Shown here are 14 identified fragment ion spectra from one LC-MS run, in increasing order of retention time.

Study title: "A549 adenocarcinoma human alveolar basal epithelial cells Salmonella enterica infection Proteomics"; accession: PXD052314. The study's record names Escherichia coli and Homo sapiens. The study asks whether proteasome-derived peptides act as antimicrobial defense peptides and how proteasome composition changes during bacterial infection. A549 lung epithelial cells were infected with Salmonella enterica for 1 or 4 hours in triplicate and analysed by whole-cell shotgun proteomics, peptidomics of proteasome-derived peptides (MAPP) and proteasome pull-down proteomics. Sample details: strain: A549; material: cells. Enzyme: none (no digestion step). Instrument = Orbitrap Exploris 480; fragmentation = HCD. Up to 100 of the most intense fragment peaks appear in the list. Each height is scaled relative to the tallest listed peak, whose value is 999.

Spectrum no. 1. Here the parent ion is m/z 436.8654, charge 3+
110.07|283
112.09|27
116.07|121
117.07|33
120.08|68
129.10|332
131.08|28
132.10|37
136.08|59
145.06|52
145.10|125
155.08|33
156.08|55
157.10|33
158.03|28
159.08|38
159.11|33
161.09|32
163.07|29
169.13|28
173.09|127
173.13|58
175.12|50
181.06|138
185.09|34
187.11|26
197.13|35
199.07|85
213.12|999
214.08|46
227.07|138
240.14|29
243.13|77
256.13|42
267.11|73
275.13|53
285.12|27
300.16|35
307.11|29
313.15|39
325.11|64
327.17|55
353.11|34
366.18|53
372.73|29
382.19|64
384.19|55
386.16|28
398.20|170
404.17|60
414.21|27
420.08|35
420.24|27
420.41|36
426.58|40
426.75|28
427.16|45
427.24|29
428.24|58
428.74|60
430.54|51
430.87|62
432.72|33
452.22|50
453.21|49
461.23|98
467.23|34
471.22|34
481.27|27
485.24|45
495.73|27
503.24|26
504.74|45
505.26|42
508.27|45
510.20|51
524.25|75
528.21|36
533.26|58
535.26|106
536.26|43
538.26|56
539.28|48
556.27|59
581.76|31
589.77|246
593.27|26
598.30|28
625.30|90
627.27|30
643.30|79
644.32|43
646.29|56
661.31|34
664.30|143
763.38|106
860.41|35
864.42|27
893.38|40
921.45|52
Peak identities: y1 = 132.10, y3 = 398.20, y4 = 535.26, y5 = 664.30, y6 = 763.38, y6^2 = 382.19, y7 = 864.42, y7^2 = 432.72, y8 = 921.45, y8^2 = 461.23, y9^2 = 504.74, y10^2 = 533.26, y2-H2O = 243.13, y5-H2O = 646.29, y8-H2O^2 = 452.22, y9-H2O^2 = 495.73, y10-H2O^2 = 524.25, y11-H2O^2 = 581.76, b2-NH3 = 227.07, b5-H2O = 427.16, b6-H2O = 528.21, b7-H2O = 627.27, b9-H2O = 893.38, parent-H2O^3 = 430.87, VEH internal = 366.18, EHH-H2O internal = 386.16, EHH internal = 404.17, TVEH internal = 467.23, VEHH internal = 503.24, immonium H = 110.07
What it could be:
1. QDGSGTVEHHEL (0.99)

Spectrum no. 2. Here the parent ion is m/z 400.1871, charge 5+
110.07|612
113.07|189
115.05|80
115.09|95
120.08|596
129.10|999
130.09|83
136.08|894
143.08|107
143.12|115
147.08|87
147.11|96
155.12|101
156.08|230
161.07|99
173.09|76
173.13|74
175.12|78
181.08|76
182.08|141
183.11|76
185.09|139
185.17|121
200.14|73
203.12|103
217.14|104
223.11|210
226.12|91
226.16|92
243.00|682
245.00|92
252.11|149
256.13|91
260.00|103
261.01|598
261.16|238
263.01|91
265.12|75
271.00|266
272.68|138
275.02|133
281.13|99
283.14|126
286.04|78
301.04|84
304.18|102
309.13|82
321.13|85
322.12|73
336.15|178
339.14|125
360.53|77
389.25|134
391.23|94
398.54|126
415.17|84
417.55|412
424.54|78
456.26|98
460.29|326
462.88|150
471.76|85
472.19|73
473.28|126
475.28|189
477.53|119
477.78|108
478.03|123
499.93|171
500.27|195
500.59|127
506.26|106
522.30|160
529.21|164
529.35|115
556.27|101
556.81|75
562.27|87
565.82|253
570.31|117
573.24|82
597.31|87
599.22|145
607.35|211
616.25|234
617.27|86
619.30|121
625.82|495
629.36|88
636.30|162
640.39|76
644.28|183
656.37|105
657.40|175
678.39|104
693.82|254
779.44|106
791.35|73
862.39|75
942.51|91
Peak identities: y1 = 147.11, y2 = 261.16, y3 = 389.25, y4 = 460.29, y5 = 607.35, y5^2 = 304.18, y5^3 = 203.12, y6 = 678.39, y7 = 779.44, y8 = 942.51, y8^2 = 471.76, y9^3 = 360.53, y11^2 = 597.31, y11^3 = 398.54, y12^2 = 625.82, y12^3 = 417.55, b3 = 339.14, b6 = 616.25, y1-H2O = 129.10, y1-NH3 = 130.09, b3-H2O = 321.13, b3-NH3 = 322.12, b6-NH3 = 599.22, GGH internal = 252.11, GGGH internal = 309.13, NHY internal = 415.17, NHYG internal = 472.19, immonium H = 110.07, immonium F = 120.08, immonium Y = 136.08
What it could be:
1. SNHYGGMGGGHYTAFAKNK (0.99)

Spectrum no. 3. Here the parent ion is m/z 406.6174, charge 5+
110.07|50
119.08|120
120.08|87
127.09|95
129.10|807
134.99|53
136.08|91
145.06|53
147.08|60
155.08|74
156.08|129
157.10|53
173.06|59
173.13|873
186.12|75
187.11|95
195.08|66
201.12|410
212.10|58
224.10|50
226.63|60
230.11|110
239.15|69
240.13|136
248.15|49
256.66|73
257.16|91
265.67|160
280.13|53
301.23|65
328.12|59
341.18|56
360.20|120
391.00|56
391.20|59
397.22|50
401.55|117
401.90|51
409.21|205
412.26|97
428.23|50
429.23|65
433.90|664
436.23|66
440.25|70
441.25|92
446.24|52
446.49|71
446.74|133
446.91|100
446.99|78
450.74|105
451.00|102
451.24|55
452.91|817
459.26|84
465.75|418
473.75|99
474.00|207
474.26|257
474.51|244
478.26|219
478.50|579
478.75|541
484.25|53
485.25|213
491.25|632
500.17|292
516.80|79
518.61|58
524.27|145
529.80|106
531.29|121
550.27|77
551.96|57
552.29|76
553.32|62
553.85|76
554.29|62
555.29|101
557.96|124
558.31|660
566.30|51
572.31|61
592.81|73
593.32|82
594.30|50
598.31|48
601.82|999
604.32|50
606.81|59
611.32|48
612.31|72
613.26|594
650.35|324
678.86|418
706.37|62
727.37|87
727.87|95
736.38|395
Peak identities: y2 = 147.08, y4 = 360.20, y7^2 = 409.21, y8^2 = 465.75, y9^2 = 529.80, y10^2 = 558.31, y11^2 = 601.82, y11^3 = 401.55, y12^2 = 650.35, y12^3 = 433.90, y13^2 = 678.86, y13^3 = 452.91, y14^2 = 736.38, y14^3 = 491.25, y15^3 = 524.27, y16^3 = 557.96, b2 = 230.11, b4 = 459.26, y11-H2O^2 = 592.81, y11-NH3^2 = 593.32, y14-H2O^2 = 727.37, y14-NH3^2 = 727.87, b2-H2O = 212.10, b3-NH3 = 341.18, b4-H2O = 441.25, b12-NH3^2 = 598.31, GP-CO internal = 127.09, SG internal = 145.06, GP internal = 155.08, DG internal = 173.06, TV-CO internal = 173.13, GK internal = 186.12, TV internal = 201.12, QK internal = 257.16
What it could be:
1. TQKTVDGPSGKLWRDGRGA (0.99)

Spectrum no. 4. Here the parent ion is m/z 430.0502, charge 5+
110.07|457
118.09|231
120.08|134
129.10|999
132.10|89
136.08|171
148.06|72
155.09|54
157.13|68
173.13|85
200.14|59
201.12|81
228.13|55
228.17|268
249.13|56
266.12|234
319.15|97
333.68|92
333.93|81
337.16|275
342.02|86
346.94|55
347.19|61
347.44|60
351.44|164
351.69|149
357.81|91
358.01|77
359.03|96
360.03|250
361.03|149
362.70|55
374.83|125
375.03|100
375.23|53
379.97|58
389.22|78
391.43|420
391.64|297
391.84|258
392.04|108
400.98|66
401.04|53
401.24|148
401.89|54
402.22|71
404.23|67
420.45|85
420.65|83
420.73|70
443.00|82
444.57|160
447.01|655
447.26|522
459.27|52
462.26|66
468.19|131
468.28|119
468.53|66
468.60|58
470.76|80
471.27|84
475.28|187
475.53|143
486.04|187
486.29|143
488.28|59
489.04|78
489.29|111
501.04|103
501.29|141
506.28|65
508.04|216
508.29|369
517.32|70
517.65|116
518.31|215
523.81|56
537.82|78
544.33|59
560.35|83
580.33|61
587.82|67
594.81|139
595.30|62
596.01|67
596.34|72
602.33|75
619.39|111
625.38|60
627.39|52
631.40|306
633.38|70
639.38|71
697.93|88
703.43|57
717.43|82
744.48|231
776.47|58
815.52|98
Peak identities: y1 = 118.09, y2 = 249.13, y4 = 518.31, y5 = 631.40, y6 = 744.48, y7 = 815.52, y12^2 = 697.93, y14^3 = 517.65, y15^3 = 560.35, b2 = 266.12, b3 = 337.16, b12^3 = 444.57, b17^3 = 633.38, y4-NH3 = 501.29, b3-H2O = 319.15, immonium H = 110.07
What it could be:
1. HQAMKGVGTRHKALIRIMV (0.99)

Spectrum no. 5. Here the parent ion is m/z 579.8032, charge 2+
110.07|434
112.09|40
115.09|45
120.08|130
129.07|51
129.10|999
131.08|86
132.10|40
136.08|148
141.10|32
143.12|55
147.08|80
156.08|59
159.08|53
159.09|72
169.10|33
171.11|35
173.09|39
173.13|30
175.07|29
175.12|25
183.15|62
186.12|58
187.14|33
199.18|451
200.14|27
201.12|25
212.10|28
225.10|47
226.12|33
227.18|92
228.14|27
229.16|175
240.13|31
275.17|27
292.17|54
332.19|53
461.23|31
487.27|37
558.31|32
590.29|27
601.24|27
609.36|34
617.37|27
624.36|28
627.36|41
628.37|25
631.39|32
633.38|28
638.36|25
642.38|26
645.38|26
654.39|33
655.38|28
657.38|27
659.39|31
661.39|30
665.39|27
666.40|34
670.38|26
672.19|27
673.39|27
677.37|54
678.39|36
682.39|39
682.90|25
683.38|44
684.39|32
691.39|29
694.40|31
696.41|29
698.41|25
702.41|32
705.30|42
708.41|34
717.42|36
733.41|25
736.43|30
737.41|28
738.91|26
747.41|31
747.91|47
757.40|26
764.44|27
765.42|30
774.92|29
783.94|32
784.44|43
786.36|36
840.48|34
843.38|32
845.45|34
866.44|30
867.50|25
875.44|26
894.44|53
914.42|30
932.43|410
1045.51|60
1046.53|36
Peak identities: y2 = 147.08, y3 = 275.17, y4 = 332.19, y5 = 461.23, y6 = 590.29, y7 = 705.30, y10 = 932.43, y11 = 1045.51, b2 = 227.18, y2-H2O = 129.07, y10-H2O = 914.42, a2 = 199.18, IGG internal = 228.14
What it could be:
1. IIGGLDEEGKGA (0.99)

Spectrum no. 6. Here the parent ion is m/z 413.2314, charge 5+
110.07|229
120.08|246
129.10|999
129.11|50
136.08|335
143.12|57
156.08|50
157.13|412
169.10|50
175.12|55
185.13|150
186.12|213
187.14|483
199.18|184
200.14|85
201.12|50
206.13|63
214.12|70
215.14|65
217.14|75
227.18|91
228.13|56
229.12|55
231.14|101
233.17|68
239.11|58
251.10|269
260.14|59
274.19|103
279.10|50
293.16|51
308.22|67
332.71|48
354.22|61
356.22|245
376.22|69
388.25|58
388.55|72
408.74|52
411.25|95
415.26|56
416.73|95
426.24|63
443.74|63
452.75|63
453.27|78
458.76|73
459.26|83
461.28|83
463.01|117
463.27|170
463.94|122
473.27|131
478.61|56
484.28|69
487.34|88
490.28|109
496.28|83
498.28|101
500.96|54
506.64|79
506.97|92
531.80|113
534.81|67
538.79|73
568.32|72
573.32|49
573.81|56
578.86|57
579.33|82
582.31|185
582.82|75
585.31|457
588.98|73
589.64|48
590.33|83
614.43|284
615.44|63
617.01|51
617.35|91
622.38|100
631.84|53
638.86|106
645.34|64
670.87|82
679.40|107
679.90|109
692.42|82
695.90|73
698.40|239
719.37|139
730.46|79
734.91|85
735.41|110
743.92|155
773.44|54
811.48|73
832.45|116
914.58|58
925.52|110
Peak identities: y4 = 487.34, y5 = 615.44, y5^2 = 308.22, y6 = 730.46, y8 = 914.58, y10^2 = 578.86, y11^2 = 622.38, y11^3 = 415.26, y12^2 = 679.40, y12^3 = 453.27, y13^2 = 743.92, y13^3 = 496.28, y15^3 = 588.98, b2 = 185.13, y1-H2O = 129.10, y3-NH3^2 = 200.14, y13-H2O^2 = 734.91, y13-NH3^2 = 735.41, a2 = 157.13, immonium R = 129.11, immonium Y = 136.08, y12^2 13C = 679.90
What it could be:
1. ALIDYENSNKALDKARLK (0.99)
Further peaks fit a co-eluting peptide: MKLLTHNLLSSHVR/4 at m/z 412.99, with y1 = 175.12, b2 = 260.14, y2 = 274.19, y3 = 411.25, y4 = 498.28, y5 = 585.31, y6 = 698.40, y7 = 811.48, y8 = 925.52

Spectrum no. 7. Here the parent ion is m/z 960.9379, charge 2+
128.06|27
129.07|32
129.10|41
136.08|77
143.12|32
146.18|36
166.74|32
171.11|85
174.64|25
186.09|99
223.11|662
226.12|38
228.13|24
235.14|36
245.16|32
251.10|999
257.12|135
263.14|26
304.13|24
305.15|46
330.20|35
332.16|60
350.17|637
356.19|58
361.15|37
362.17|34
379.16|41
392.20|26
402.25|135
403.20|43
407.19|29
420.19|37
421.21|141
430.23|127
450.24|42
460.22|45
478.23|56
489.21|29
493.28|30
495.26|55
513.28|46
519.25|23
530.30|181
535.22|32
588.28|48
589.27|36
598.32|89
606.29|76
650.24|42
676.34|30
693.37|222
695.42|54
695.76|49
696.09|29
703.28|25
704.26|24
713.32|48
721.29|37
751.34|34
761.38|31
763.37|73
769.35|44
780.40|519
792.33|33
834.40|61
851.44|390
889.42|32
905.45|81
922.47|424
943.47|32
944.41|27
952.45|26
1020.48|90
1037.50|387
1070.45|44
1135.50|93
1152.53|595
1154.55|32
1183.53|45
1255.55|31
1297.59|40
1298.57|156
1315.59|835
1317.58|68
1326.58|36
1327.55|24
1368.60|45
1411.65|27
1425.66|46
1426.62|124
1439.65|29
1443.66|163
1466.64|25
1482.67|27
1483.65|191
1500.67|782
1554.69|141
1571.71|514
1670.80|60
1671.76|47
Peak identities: y3 = 402.25, y4 = 530.30, y5 = 693.37, y6 = 780.40, y7 = 851.44, y8 = 922.47, y9 = 1037.50, y9^2 = 519.25, y10 = 1152.53, y11 = 1315.59, y12 = 1443.66, y13 = 1500.67, y14 = 1571.71, b2 = 251.10, b3 = 350.17, b4 = 421.21, b5 = 478.23, b6 = 606.29, b7 = 769.35, y2-H2O = 228.13, y5-NH3 = 676.34, y6-NH3 = 763.37, y8-NH3 = 905.45, y9-NH3 = 1020.48, y10-NH3 = 1135.50, y11-H2O = 1297.59, y11-NH3 = 1298.57, y12-NH3 = 1426.62, y12-H2O^2 = 713.32, y13-H2O = 1482.67, y13-NH3 = 1483.65, y14-NH3 = 1554.69, b3-H2O = 332.16, b4-H2O = 403.20, b5-H2O = 460.22, b6-H2O = 588.28, b6-NH3 = 589.27, b7-H2O = 751.34, a2 = 223.11, AG internal = 129.07, VA-CO internal = 143.12, VA internal = 171.11, GQ internal = 186.09, YV-CO internal = 235.14, AGQ internal = 257.12, YV internal = 263.14, VAGQ internal = 356.19, SYQ-H2O internal = 361.15, SYQ internal = 379.16, AGQY internal = 420.19, immonium Y = 136.08
What it could be:
1. SYVAGQYDDAASYQRLN (0.99)

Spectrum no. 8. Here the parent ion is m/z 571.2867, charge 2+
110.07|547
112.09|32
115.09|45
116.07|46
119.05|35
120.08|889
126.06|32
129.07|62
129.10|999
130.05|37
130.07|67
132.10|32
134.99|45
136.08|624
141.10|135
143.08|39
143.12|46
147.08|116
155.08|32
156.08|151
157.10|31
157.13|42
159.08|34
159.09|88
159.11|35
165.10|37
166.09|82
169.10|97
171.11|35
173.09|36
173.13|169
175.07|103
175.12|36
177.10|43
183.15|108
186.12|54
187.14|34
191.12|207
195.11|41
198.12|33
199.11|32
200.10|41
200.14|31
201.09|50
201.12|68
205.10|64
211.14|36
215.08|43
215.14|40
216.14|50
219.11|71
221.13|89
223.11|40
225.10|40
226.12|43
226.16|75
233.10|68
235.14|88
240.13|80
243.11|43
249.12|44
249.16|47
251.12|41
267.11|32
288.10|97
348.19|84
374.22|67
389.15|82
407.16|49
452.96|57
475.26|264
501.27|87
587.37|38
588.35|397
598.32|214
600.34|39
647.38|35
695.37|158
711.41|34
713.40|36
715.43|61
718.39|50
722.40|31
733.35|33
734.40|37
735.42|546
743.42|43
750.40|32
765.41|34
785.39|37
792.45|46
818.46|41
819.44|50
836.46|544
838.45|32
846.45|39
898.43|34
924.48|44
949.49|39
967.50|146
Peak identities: y3 = 374.22, y4 = 475.26, y5 = 588.35, y6 = 735.42, y7 = 836.46, y8 = 967.50, b2 = 175.07, b4 = 407.16, y2-H2O = 200.10, y2-NH3 = 201.09, y6-NH3 = 718.39, y7-H2O = 818.46, y7-NH3 = 819.44, y8-H2O = 949.49, b3-H2O = 288.10, b4-H2O = 389.15, a2 = 147.08, immonium R-NH3 = 112.09, immonium F = 120.08
What it could be:
1. SSMTFLTRQA (0.99)

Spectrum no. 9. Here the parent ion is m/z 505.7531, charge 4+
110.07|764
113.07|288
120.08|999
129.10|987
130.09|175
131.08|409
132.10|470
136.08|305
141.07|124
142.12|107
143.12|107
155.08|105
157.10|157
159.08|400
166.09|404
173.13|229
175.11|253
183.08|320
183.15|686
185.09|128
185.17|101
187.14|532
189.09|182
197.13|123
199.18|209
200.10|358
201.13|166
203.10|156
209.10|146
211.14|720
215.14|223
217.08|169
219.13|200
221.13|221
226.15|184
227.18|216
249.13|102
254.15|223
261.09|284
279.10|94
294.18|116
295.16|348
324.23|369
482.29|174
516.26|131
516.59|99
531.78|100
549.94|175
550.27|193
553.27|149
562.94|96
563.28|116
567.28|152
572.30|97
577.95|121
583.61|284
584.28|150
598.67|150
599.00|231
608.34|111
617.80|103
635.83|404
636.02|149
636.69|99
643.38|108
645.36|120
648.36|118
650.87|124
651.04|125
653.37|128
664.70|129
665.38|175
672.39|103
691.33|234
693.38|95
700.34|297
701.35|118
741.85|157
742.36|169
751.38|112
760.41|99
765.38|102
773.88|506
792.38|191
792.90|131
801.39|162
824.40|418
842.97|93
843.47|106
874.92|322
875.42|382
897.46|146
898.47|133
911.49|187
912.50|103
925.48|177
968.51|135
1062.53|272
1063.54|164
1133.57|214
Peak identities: y1 = 166.09, y2 = 294.18, y7 = 925.48, y8 = 1062.53, y8^2 = 531.78, y9 = 1133.57, y9^2 = 567.28, y10^2 = 635.83, y11^2 = 700.34, y12^2 = 773.88, y12^3 = 516.26, y13^2 = 824.40, y13^3 = 549.94, y14^2 = 874.92, y14^3 = 583.61, b2 = 159.08, y11-H2O^2 = 691.33, b2-H2O = 141.07, b3-H2O = 254.15, a2 = 131.08, immonium H = 110.07, immonium F = 120.08, y13^3 13C = 550.27, y14^2 13C = 875.42
What it could be:
1. GTITTFEHAHNMRVMKF (0.99)

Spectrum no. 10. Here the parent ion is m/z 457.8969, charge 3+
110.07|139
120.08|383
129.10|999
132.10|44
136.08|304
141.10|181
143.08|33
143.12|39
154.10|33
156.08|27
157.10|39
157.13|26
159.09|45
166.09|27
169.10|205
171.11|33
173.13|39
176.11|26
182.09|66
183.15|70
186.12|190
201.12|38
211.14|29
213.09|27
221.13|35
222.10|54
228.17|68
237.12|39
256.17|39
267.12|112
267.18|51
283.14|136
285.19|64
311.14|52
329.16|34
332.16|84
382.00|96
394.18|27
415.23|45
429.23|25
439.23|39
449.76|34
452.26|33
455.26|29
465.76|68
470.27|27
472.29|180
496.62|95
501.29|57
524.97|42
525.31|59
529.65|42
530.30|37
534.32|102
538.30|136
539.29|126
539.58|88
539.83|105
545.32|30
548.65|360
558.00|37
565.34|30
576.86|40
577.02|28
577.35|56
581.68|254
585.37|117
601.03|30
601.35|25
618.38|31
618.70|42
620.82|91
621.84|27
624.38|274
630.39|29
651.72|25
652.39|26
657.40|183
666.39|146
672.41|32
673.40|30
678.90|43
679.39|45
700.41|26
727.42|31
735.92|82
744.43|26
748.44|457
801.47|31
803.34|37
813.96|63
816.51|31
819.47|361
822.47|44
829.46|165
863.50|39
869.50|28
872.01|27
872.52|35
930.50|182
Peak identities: y3 = 439.23, y4 = 538.30, y5 = 666.39, y6 = 829.46, y6^2 = 415.23, y7 = 930.50, y7^2 = 465.76, y8^2 = 539.29, y9^2 = 620.82, a2 = 267.12, immonium F = 120.08, immonium Y = 136.08
What it could be:
1. MYFTYKVRYT (0.99)
Further peaks fit a co-eluting peptide: PAYLPRSL/2 at m/z 458.77, with y1 = 132.10, b2 = 169.10, b3 = 332.16, y4 = 472.29, y5 = 585.37, y6 = 748.44, y7 = 819.47

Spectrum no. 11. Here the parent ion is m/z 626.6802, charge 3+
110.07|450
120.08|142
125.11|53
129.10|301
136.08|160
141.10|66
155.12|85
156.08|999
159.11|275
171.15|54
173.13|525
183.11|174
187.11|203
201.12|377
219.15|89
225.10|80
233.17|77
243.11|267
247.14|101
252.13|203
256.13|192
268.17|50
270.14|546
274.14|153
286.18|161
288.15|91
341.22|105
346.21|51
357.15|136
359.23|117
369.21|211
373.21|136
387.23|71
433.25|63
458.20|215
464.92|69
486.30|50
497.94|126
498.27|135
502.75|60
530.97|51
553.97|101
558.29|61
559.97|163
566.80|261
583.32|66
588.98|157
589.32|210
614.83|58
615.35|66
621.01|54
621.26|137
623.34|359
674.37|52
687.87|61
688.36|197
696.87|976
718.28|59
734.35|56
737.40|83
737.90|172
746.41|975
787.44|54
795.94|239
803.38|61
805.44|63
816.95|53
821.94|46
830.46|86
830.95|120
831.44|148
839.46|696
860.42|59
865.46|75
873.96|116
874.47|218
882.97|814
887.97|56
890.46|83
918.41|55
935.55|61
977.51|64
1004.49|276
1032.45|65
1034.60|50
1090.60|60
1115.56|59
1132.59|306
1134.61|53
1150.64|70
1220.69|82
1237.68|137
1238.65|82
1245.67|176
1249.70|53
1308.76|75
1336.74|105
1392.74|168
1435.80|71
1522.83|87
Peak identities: y1 = 156.08, y2 = 243.11, y3 = 357.15, y4 = 458.20, y6 = 734.35, y7 = 890.46, y8 = 1004.49, y8^2 = 502.75, y9 = 1132.59, y9^2 = 566.80, y10 = 1245.67, y10^2 = 623.34, y11 = 1392.74, y11^2 = 696.87, y12^2 = 746.41, y13^2 = 795.94, y13^3 = 530.97, y14^2 = 839.46, y14^3 = 559.97, y15^2 = 882.97, y15^3 = 588.98, b2 = 201.12, b3 = 288.15, b4 = 387.23, b5 = 486.30, y2-H2O = 225.10, y9-NH3 = 1115.56, y9-NH3^2 = 558.29, y10-NH3^2 = 614.83, y11-H2O^2 = 687.87, y11-NH3^2 = 688.36, y12-H2O^2 = 737.40, y12-NH3^2 = 737.90, y14-NH3^2 = 830.95, y15-H2O^2 = 873.96, y15-NH3^2 = 874.47, b2-H2O = 183.11, b3-H2O = 270.14, b4-H2O = 369.21, b6-H2O = 615.35, a2 = 173.13, a4 = 359.23, SV-CO internal = 159.11, SV internal = 187.11, VF-CO internal = 219.15, VF internal = 247.14, SSV-H2O internal = 256.13, SVV-H2O internal = 268.17, SSV internal = 274.14, SVV internal = 286.18, VVF internal = 346.21, SSVV internal = 373.21, SVVF internal = 433.25, immonium H = 110.07, immonium F = 120.08, immonium Y = 136.08, y15^3 13C = 589.32
What it could be:
1. LSSVVFIKNRLYTNSH (0.99)

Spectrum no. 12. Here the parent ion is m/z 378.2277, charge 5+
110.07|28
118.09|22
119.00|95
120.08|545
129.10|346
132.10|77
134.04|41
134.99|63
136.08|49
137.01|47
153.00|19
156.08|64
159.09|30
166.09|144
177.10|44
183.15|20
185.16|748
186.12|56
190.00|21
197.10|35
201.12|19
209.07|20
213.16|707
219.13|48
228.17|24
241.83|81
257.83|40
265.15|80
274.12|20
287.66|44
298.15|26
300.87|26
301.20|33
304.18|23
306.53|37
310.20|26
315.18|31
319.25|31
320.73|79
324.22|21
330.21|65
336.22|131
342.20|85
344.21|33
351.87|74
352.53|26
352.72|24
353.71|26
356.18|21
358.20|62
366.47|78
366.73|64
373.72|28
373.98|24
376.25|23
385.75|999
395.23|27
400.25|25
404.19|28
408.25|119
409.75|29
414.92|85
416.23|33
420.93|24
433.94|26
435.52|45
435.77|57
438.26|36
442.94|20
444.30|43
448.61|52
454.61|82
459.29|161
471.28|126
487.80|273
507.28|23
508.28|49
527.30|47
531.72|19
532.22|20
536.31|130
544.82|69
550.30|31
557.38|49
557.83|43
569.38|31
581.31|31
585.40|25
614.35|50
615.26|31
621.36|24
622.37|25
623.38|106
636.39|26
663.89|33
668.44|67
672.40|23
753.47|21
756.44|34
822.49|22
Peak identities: y1 = 118.09, y4 = 444.30, y5 = 557.38, y7^2 = 385.75, y8^2 = 459.29, y8^3 = 306.53, y9^2 = 487.80, y10^2 = 544.82, y13^2 = 672.40, y13^3 = 448.61, b4 = 416.23, b8^2 = 400.25, y2-H2O = 213.16, y7-NH3 = 753.47, y10-NH3^2 = 536.31, y12-NH3^2 = 614.35, y13-NH3^2 = 663.89, b5-NH3 = 527.30, b7-NH3^2 = 342.20, b11-H2O^2 = 550.30, immonium F = 120.08
What it could be:
1. MGKVKVGVNGFGRIGRLV (0.99)

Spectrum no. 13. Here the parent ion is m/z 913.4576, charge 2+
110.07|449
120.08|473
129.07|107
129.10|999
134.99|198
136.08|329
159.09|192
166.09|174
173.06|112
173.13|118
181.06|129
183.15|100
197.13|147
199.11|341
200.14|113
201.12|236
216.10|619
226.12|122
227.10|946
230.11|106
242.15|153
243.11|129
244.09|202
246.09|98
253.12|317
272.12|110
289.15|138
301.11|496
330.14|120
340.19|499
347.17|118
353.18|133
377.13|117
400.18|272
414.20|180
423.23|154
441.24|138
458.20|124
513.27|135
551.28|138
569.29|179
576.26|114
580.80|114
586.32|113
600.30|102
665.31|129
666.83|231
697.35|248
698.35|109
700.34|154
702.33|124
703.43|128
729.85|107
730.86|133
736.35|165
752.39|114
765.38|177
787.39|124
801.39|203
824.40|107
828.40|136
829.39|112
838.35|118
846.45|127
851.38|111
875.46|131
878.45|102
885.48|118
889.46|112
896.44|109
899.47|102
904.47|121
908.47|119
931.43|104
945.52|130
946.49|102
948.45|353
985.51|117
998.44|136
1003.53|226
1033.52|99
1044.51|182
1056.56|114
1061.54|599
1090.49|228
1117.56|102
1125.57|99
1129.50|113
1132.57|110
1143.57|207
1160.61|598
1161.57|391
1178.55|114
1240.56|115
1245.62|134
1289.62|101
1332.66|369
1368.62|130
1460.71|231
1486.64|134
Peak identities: y1 = 166.09, y2 = 253.12, y7 = 765.38, b2 = 216.10, b3 = 330.14, b4 = 458.20, b7 = 700.34, b8 = 801.39, b9 = 948.45, b10 = 1061.54, b11 = 1160.61, b11^2 = 580.80, b13 = 1332.66, b13^2 = 666.83, b14 = 1460.71, b14^2 = 730.86, b15^2 = 787.39, b9-NH3 = 931.43, b10-NH3 = 1044.51, b11-NH3 = 1143.57, QGG internal = 243.11, VGD internal = 272.12, GDQ internal = 301.11, VGDQ internal = 400.18, GDQI internal = 414.20, immonium F = 120.08
What it could be:
1. SQNQGGKTFIVGDQISF (0.99)
Further peaks fit a co-eluting peptide: PELTQQMFDAKNMMAA/2 at m/z 913.42, with b2 = 227.10, b3 = 340.19, b4 = 441.24, b5 = 569.29, y6 = 665.31, b6 = 697.35, y7 = 736.35, y9 = 998.44, b9 = 1090.49, b11 = 1289.62, y13 = 1486.64

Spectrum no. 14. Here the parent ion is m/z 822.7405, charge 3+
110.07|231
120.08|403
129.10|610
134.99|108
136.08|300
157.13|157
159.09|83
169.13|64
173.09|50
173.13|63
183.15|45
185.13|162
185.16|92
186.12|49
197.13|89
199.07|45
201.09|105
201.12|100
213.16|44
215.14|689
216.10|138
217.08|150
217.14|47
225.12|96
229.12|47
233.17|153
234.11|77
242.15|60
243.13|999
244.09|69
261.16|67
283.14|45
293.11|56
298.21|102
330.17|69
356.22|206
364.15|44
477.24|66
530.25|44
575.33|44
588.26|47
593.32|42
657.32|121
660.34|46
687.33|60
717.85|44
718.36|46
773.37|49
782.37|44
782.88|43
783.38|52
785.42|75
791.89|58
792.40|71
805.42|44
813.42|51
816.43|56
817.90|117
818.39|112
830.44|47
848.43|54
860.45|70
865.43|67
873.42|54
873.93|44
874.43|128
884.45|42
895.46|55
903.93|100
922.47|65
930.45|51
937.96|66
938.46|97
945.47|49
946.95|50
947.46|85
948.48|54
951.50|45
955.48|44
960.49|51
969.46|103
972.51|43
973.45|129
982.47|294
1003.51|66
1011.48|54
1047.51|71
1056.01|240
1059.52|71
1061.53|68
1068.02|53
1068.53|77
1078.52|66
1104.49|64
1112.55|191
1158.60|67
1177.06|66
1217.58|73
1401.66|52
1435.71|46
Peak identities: y5 = 657.32, y6 = 785.42, y7 = 948.48, y10^2 = 660.34, y11^2 = 717.85, y12^2 = 782.37, y13^2 = 817.90, y14^2 = 874.43, y16^2 = 982.47, y17^2 = 1056.01, y18^2 = 1112.55, y19^2 = 1177.06, b2 = 243.13, b3 = 356.22, y2-H2O = 201.09, y3-H2O = 364.15, y12-H2O^2 = 773.37, y14-H2O^2 = 865.43, y15-NH3^2 = 930.45, y16-H2O^2 = 973.45, y17-NH3^2 = 1047.51, b2-H2O = 225.12, b16-H2O^2 = 960.49, a2 = 215.14, LA-CO internal = 157.13, LA internal = 185.13, SE-H2O internal = 199.07, EN-CO internal = 216.10, SE internal = 217.08, LF-CO internal = 233.17, EN internal = 244.09, LF internal = 261.16, YE internal = 293.11, SEL internal = 330.17, ELFS internal = 477.24, immonium F = 120.08, immonium Y = 136.08, y11^2 13C = 718.36
What it could be:
1. LELFSELAEDKENYKKFYEA (0.99)